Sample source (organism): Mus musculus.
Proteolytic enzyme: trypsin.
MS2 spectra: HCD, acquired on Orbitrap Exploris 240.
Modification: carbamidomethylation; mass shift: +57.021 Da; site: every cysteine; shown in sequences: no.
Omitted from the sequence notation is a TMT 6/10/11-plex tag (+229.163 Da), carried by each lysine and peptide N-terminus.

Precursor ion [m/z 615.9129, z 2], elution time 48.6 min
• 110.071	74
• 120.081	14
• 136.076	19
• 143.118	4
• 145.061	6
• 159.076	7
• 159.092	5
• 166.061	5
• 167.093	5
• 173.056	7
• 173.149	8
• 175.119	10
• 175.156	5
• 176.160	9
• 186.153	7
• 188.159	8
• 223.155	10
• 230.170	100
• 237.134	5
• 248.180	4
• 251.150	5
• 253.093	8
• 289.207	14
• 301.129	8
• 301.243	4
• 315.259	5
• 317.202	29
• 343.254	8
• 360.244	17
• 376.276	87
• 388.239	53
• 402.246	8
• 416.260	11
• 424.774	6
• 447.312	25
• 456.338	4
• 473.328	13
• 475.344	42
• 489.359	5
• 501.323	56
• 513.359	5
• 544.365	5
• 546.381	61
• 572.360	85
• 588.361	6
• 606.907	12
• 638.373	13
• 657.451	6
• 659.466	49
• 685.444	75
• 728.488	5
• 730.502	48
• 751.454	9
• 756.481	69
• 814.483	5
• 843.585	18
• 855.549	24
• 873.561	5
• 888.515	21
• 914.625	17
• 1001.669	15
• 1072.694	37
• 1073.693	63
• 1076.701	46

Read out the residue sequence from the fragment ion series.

The precursor at m/z 615.9129, charge 2+, has a neutral mass of 1229.811 Da.

y series from the C-terminal end, starting value H2O + H+ (19.018):
y1 376.276: +357.258 = K(+229.16)
y2 475.344: +99.068 = V
y3 546.381: +71.037 = A
y4 659.466: +113.085 = L/I
y5 730.502: +71.036 = A
y6 843.585: +113.083 = L/I
y7 914.625: +71.040 = A
Remaining mass between the last y ion and MH+: 316.19 = S with the terminal +229.16

The b ladder begins at 1.007 (a proton) and is read from the N-terminus:
b1 317.202: +316.195 = S with the terminal +229.16
b2 388.239: +71.037 = A
b3 501.323: +113.084 = L/I
b4 572.360: +71.037 = A
b5 685.444: +113.084 = L/I
b6 756.481: +71.037 = A
b7 855.549: +99.068 = V
Delta mass, final b ion to full peptide (MH+ minus water): 357.26 = K(+229.16)

matched_peptide = SALALAVK; calculated_mass = 1229.811 Da. The ladders do not distinguish L from I.

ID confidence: 99%
Peak labels:
  230.17 whole tag
  376.28 y1
  572.36 b4
  685.44 b5
  756.48 b6
  546.38 y3
  501.32 b3
  388.24 b2
  659.47 y4
  730.50 y5
  475.34 y2
  317.20 b1
  855.55 b7
  843.59 y6
  360.24 a2
  914.63 y7
  289.21 a1
  473.33 a3
  606.91 precursor-H2O++
  657.45 a5
  544.37 a4
  728.49 a6